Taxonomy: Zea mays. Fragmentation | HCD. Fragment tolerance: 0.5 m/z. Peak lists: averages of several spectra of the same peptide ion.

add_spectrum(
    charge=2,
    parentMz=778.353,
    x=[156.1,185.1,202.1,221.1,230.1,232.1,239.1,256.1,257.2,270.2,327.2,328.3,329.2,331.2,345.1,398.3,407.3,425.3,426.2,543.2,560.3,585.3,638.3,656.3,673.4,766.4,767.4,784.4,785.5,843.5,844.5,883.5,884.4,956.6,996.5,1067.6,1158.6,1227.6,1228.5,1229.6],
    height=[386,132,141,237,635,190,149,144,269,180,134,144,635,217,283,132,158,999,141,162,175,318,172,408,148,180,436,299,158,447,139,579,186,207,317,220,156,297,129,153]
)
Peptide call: NDVC(cam)ALVQAC(cam)PATH
Estimated confidence: 99%
Chemical formula: C63H102N20O22S2
Order not fixed by the main ion series: N1-D2
Peak assignments:
  425.3 y4
  230.1 b2
  329.2 b3
  883.5 y8
  767.4 y7-NH3
  656.3 y6
  156.1 y1
  585.3 y5
  996.5 y9
  784.4 y7
  1227.6 y11
  257.2 y2
  1067.6 y10
  884.4 y8 13C
  766.4 y7-H2O
  560.3 b5
  638.3 y6-H2O
  543.2 b5-NH3
  785.5 y7 13C
  407.3 y4-H2O
  239.1 y2-H2O
  673.4 b6
  328.3 y3
  426.2 y4 13C
  202.1 a2